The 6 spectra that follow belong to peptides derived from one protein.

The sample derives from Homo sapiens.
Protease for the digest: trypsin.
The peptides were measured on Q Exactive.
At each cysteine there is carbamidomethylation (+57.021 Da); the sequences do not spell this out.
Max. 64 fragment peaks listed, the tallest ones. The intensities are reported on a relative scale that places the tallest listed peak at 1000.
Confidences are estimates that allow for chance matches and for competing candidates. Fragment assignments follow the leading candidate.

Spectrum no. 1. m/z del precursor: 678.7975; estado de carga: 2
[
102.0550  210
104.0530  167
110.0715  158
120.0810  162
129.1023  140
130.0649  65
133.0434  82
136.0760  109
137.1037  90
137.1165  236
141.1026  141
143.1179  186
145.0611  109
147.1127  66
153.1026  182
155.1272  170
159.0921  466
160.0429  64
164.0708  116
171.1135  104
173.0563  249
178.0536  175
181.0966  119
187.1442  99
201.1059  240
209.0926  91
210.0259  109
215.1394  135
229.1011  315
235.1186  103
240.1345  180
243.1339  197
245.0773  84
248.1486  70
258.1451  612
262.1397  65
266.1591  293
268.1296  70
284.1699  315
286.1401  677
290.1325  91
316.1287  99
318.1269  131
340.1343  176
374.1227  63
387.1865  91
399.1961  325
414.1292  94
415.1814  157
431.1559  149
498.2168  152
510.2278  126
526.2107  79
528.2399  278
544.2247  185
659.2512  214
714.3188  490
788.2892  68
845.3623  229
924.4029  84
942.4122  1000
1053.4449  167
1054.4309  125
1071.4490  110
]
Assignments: 155.13 [y1 +K(+8)]; 284.17 [y2 +E]; 399.20 [y3 +D]; 528.24 [y4 +E]; 714.32 [y5 +W]; 845.36 [y6 +M]; 942.41 [y7 +P]; 1071.45 [y8 +E]; 173.06 [b2 +DG]; 286.14 [b3 +I]; 415.18 [b4 +E]; 137.12 [y1-H2O]; 266.16 [y2-H2O]; 510.23 [y4-H2O]; 924.40 [y7-H2O]; 1053.44 [y8-H2O]; 1054.43 [y8-NH3]; 268.13 [b3-H2O]; 145.06 [a2]; 258.15 [a3]; 387.19 [a4]; 143.12 [int(GI-CO)]; 171.11 [int(GI)]; 201.11 [int(PM-CO)]; 215.14 [int(IE-CO)]; 229.10 [int(PM)]; 243.13 [int(IE)]; 245.08 [int(ED)]; 290.13 [int(MW-CO)]; 316.13 [int(WE)]; 318.13 [int(MW)]; 374.12 [int(EDE)]; 431.16 [int(WED)]; 544.22 [int(EPMW)]; 659.25 [int(PMWED)]; 788.29 [int(PMWEDE)]; 102.06 [immonium E]; 104.05 [immonium M]; 159.09 [immonium W]
Peptide: DGIEPMWEDEK(+8), probability 99%

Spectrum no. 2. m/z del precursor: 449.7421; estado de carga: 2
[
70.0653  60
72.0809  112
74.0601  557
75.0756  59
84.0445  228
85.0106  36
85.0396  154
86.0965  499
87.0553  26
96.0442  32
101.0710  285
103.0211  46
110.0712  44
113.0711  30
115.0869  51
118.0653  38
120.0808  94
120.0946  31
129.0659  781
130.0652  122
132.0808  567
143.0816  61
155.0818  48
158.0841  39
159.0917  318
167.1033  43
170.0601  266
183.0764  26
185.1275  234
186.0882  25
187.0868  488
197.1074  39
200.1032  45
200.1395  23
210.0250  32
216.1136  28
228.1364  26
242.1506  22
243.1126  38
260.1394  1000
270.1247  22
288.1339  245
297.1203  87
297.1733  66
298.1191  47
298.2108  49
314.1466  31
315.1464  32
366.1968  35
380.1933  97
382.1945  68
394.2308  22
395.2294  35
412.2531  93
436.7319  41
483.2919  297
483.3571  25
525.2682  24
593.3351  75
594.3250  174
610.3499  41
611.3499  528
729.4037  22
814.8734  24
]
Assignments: 185.13 [y1 +R(+10)]; 298.21 [y2 +L]; 412.25 [y3 +N]; 483.29 [y4 +A]; 242.15 [y4++]; 611.35 [y5 +Q]; 288.13 [b2 +TW]; 395.23 [y3-NH3]; 594.33 [y5-NH3]; 270.12 [b2-H2O]; 74.06 [a1]; 260.14 [a2]; 186.09 [int(AN)]; 200.10 [int(QA)]; 200.14 [int(NL-CO)]; 228.14 [int(NL)]; 314.15 [int(QAN)]; 315.15 [int(WQ)]; 84.04 [immonium Q-NH3]; 86.10 [immonium L/I]; 87.06 [immonium N]; 101.07 [immonium Q]; 159.09 [immonium W]
Peptide: TWQANLR(+10), probability 99%

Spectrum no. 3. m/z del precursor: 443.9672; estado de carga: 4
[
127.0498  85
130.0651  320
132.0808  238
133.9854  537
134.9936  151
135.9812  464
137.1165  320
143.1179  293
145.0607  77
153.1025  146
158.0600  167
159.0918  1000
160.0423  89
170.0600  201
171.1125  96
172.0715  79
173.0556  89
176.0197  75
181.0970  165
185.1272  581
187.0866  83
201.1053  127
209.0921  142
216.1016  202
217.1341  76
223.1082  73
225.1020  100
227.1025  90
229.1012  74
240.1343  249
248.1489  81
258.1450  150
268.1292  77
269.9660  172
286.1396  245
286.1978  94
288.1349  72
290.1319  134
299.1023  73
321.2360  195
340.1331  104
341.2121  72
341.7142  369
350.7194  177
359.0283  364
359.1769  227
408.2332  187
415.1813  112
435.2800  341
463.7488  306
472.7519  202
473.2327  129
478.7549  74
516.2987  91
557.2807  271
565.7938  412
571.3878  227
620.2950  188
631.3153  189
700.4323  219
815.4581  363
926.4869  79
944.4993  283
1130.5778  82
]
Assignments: 185.13 [y1 +R(+10)]; 321.24 [y2 +K(+8)]; 435.28 [y3 +N]; 571.39 [y4 +K(+8)]; 286.20 [y4++]; 700.43 [y5 +E]; 350.72 [y5++]; 815.46 [y6 +D]; 408.23 [y6++]; 944.50 [y7 +E]; 472.75 [y7++]; 1130.58 [y8 +W]; 565.79 [y8++]; 631.32 [y9++ +M]; 173.06 [b2 +DG]; 286.14 [b3 +I]; 415.18 [b4 +E]; 341.71 [y5-H2O++]; 926.49 [y7-H2O]; 463.75 [y7-H2O++]; 557.28 [y8-NH3++]; 268.13 [b3-H2O]; 145.06 [a2]; 258.15 [a3]; 143.12 [int(GI-CO)]; 171.11 [int(GI)]; 201.11 [int(PM-CO)]; 209.09 [int(EP-H2O)]; 227.10 [int(EP)]; 229.10 [int(PM)]; 159.09 [immonium W]
Peptide: DGIEPMWEDEK(+8)NK(+8)R(+10), probability 99%

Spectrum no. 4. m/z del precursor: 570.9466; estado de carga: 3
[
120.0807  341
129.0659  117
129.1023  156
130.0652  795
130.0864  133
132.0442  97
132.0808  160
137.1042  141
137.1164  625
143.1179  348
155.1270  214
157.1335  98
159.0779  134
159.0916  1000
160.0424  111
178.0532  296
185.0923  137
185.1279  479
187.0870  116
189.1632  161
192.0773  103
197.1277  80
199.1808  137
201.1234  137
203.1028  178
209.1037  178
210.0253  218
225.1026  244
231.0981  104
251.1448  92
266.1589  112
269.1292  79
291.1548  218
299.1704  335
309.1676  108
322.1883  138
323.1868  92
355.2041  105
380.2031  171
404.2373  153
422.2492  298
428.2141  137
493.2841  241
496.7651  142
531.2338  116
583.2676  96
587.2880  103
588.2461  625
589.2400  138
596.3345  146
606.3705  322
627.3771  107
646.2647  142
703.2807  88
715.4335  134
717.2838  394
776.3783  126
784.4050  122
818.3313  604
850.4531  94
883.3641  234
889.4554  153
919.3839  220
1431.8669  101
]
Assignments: 185.13 [y1 +R(+10)]; 299.17 [y2 +N]; 428.21 [y3 +E]; 588.25 [y4 +C]; 717.28 [y5 +E]; 818.33 [y6 +T]; 919.38 [y7 +T]; 309.17 [b3 +GDK(+8)]; 422.25 [b4 +I]; 493.28 [b5 +A]; 606.37 [b6 +I]; 291.15 [b3-H2O]; 404.24 [b4-H2O]; 159.09 [immonium W]
Peptide: GDK(+8)IAIWTTECENR(+10), probability 99%

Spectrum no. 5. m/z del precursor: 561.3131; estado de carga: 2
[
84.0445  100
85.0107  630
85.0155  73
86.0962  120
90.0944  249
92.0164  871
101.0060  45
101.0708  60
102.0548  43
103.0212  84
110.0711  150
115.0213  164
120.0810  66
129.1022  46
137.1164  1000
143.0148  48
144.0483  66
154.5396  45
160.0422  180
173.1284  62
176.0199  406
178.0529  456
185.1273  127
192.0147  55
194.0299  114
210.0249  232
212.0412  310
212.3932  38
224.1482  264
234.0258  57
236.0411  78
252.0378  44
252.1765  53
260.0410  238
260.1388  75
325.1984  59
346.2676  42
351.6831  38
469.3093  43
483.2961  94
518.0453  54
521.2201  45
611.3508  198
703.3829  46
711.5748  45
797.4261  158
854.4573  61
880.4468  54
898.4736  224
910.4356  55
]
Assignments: 185.13 [y1 +R(+10)]; 483.30 [y4 +ANL]; 611.35 [y5 +Q]; 797.43 [y6 +W]; 898.47 [y7 +T]; 224.15 [b2 +SK(+8)]; 325.20 [b3 +T]; 84.04 [immonium Q-NH3]; 86.10 [immonium L/I]; 101.07 [immonium Q]
Peptide: SK(+8)TWQANLR(+10), probability 99%

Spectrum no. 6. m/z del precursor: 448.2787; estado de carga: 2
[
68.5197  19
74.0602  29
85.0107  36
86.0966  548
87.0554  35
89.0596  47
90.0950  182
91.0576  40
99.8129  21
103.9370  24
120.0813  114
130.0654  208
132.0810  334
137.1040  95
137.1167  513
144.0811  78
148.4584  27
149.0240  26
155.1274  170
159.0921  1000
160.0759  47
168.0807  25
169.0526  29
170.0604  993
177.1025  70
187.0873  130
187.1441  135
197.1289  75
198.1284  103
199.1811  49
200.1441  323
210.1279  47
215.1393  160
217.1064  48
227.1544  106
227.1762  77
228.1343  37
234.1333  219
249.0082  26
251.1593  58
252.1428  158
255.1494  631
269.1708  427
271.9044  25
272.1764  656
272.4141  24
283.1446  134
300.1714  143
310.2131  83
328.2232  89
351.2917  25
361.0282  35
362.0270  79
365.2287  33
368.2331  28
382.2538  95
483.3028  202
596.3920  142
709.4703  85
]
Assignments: 155.13 [y1 +K(+8)]; 269.17 [y2 +N]; 382.25 [y3 +L]; 483.30 [y4 +T]; 596.39 [y5 +I]; 709.47 [y6 +L]; 300.17 [b2 +WL]; 137.12 [y1-H2O]; 251.16 [y2-H2O]; 252.14 [y2-NH3]; 365.23 [y3-NH3]; 272.18 [a2]; 310.21 [int(LIT-H2O)]; 328.22 [int(LIT)]; 74.06 [immonium T]; 86.10 [immonium L/I]; 87.06 [immonium N]; 159.09 [immonium W]
Peptide: WLITLNK(+8), probability 99%

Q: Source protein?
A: Eukaryotic translation initiation factor 4E (EIF4E, P06730).

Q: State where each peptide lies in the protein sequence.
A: SKTWQANLR (53-61), TWQANLR (55-61), DGIEPMWEDEK (96-106), DGIEPMWEDEKNKR (96-109), WLITLNK (113-119), GDKIAIWTTECENR (160-173).

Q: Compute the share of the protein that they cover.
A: The peptides cover 44 of the 217 residues, i.e. 20%.